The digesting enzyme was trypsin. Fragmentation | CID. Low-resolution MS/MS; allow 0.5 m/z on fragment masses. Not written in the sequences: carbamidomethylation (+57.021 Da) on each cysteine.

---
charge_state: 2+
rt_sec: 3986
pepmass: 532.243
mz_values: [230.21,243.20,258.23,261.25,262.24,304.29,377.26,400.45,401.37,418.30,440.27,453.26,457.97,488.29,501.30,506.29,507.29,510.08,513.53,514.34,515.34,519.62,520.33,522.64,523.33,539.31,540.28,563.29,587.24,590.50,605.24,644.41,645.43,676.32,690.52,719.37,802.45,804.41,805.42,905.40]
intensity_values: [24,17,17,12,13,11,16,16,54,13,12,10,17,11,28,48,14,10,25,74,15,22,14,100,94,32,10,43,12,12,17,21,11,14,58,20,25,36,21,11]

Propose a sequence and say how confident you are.
* GTNDLWDSR 0.98

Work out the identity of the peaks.
- 262.24: y2
- 377.26: y3
- 453.26: y7^2+
- 501.30: b5
- 523.33: parent-H2O^2+
- 563.29: y4
- 676.32: y5
- 802.45: b7
- 905.40: y7

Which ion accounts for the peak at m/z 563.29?
The peak at m/z 563.29 is the ion y4, which here means the last 4 residues (WDSR), charge 1+.

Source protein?
1,4-alpha-glucan branching enzyme (A0A8W8NB88), residues 296 to 304; the same sequence is also encoded elsewhere (other genes: 1).

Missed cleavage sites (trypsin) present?
It has none.

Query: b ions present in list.
b5 and b7.